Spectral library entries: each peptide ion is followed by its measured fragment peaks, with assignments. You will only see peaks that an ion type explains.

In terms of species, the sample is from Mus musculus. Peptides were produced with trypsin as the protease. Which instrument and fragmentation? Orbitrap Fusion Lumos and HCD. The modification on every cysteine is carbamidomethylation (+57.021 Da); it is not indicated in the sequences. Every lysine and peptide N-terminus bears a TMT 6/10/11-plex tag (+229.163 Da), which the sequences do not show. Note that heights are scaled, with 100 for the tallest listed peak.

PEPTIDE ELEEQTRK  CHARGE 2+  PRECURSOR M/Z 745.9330
peak 230.170 28 cleaved tag
peak 331.218 8 a1
peak 359.213 19 b1
peak 376.276 21 y1
peak 381.245 3 y4++
peak 444.302 3 a2
peak 445.767 7 y5++
peak 472.297 8 b2
peak 515.351 3 y2-NH3
peak 558.299 6 b7++
peak 566.830 12 y7++
peak 573.344 3 a3
peak 601.339 15 b3
peak 616.397 3 y3-NH3
peak 702.387 5 a4
peak 730.382 14 b4
peak 736.927 10 precursor-H2O++
peak 737.420 100 precursor-NH3++
peak 761.483 11 y4
peak 830.446 3 a5
peak 858.440 9 b5
peak 873.499 6 y5-NH3
peak 890.525 14 y5
peak 959.486 4 b6
peak 1002.543 5 y6-NH3
peak 1019.567 11 y6
peak 1115.598 10 b7
peak 1132.651 22 y7
How sure: 0.99

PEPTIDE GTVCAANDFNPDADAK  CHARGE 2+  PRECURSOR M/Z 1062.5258
peak 230.170 50 cleaved tag
peak 259.197 3 a1
peak 287.192 9 b1
peak 360.245 11 a2
peak 376.276 29 y1
peak 388.240 34 b2
peak 399.151 5 int PDAD
peak 447.313 100 y2
peak 459.313 16 a3
peak 487.308 27 b3
peak 562.340 14 y3
peak 619.344 18 a4
peak 633.377 43 y4
peak 647.339 40 b4
peak 690.381 14 a5
peak 718.376 36 b5
peak 731.378 3 y5-NH3
peak 748.405 6 y5
peak 761.418 6 a6
peak 789.413 27 b6
peak 827.445 7 y6-H2O
peak 845.457 65 y6
peak 875.461 3 a7
peak 903.456 22 b7
peak 942.473 5 y7-NH3
peak 959.500 16 y7
peak 1000.471 3 b8-H2O
peak 1001.455 5 b8-NH3
peak 1018.482 81 b8
peak 1053.519 5 precursor-H2O++
peak 1054.011 9 precursor-NH3++
peak 1106.567 24 y8
peak 1137.556 10 a9
peak 1165.550 22 b9
peak 1221.596 7 y9
peak 1251.597 10 a10
peak 1261.578 5 b10-H2O
peak 1262.569 7 b10-NH3
peak 1279.593 45 b10
peak 1335.635 10 y10
peak 1376.646 4 b11
peak 1406.674 9 y11
peak 1474.642 4 b12-NH3
peak 1477.712 5 y12
peak 1491.673 18 b12
peak 1637.738 5 y13
peak 1660.712 4 b14-NH3
peak 1677.735 16 b14
How sure: 0.99

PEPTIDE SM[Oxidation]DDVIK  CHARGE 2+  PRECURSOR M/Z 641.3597
peak 230.170 11 cleaved tag
peak 289.207 6 a1
peak 317.202 3 b1
peak 376.276 10 y1
peak 489.360 5 y2
peak 515.267 6 b3-CH4SO
peak 579.265 1 b3
peak 588.429 9 y3
peak 609.361 100 precursor-CH4SO++
peak 630.294 15 b4-CH4SO
peak 694.292 3 b4
peak 703.456 7 y4
peak 729.362 7 b5-CH4SO
peak 793.360 1 b5
peak 818.483 3 y5
peak 842.446 6 b6-CH4SO
peak 901.520 3 y6-CH4SO
peak 906.445 1 b6
How sure: 0.99

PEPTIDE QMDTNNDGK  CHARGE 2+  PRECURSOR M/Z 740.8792
peak 230.170 100 cleaved tag
peak 330.234 14 a1
peak 358.229 32 b1
peak 376.276 26 y1
peak 433.298 63 y2
peak 489.271 6 b2
peak 548.327 6 y3
peak 604.297 35 b3
peak 705.346 9 b4
peak 731.872 12 precursor-H2O++
peak 732.364 20 precursor-NH3++
peak 776.409 10 y5
peak 819.387 11 b5
peak 877.459 24 y6
peak 992.482 13 y7
peak 1048.457 37 b7
peak 1123.517 20 y8
How sure: 0.99

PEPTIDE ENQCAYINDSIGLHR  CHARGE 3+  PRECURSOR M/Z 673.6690
peak 133.043 12 C(cam) immonium
peak 136.076 80 Y immonium
peak 175.119 26 y1
peak 230.170 25 cleaved tag
peak 295.152 13 y2-NH3
peak 312.178 10 y2
peak 359.213 11 b1
peak 473.256 24 b2
peak 482.284 30 y4
peak 573.320 8 a3
peak 595.368 18 y5
peak 601.315 38 b3
peak 682.400 53 y6
peak 733.352 16 a4
peak 761.345 51 b4
peak 797.427 20 y7
peak 804.388 29 a5
peak 832.383 100 b5
peak 894.445 15 y8-NH3
peak 911.469 68 y8
peak 967.451 22 a6
peak 995.445 39 b6
peak 996.448 46 b6 M+1
peak 1024.555 24 y9
peak 1187.617 10 y10
How sure: 0.99

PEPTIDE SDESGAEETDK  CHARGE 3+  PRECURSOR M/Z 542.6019
peak 201.086 5 int AE
peak 213.086 6 int ET-H2O
peak 230.170 41 cleaved tag
peak 231.097 5 int ET
peak 241.082 12 int EE-H2O
peak 246.155 6 y2++
peak 259.092 6 int EE
peak 317.201 8 b1
peak 376.276 96 y1
peak 432.230 25 b2
peak 491.303 47 y2
peak 561.273 14 b3
peak 592.351 52 y3
peak 630.295 9 b4-H2O
peak 648.303 24 b4
peak 677.330 11 a5
peak 687.315 10 b5-H2O
peak 703.382 17 y4-H2O
peak 705.326 100 b5
peak 721.394 21 y4
peak 748.367 36 a6
peak 776.362 69 b6
peak 832.422 10 y5-H2O
peak 877.413 8 a7
peak 905.405 36 b7
peak 1006.451 8 a8
peak 1034.446 9 b8
How sure: 0.99